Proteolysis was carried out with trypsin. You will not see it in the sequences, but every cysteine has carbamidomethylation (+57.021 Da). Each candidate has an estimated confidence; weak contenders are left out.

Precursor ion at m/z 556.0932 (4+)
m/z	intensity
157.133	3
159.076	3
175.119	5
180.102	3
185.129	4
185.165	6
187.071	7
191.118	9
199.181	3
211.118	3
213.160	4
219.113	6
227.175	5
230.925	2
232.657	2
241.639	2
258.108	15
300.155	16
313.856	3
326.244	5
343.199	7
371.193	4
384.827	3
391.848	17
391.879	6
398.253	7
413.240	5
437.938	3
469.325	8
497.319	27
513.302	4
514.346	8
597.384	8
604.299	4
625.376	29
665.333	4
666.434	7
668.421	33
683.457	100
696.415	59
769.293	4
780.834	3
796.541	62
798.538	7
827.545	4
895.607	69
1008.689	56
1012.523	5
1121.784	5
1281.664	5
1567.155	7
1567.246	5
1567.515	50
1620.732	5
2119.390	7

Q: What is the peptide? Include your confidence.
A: ARLGVQAFADALLVIPKVLAR 0.99

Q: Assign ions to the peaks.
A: {"157.133": "internal AL-CO", "159.076": "internal AD-CO", "175.119": "y1", "185.129": "internal AL", "185.165": "internal LV-CO", "187.071": "internal AD", "191.118": "b4-NH3 2+", "199.181": "internal LL-CO", "211.118": "b2-NH3", "213.160": "internal LV", "219.113": "internal AF", "227.175": "internal LL", "258.108": "internal ADA", "300.155": "internal DAL", "326.244": "internal LLV", "371.193": "internal ADAL", "398.253": "b4", "413.240": "b8-H2O 2+", "469.325": "a5", "497.319": "b5", "597.384": "a6", "625.376": "b6", "666.434": "y6-NH3", "668.421": "a7", "683.457": "y6", "696.415": "b7", "796.541": "y7", "895.607": "y8", "1008.689": "y9", "1012.523": "b10-NH3", "1121.784": "y10"}

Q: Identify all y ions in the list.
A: y1, y6, y7, y8, y9 and y10.

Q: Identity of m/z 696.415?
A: The ion observed at m/z 696.415 is b7. It represents the first 7 residues (ARLGVQA), charge 1+.

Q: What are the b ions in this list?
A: b4, b5, b6 and b7.

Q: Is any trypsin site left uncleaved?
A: It contains 2, located after R2 and K17.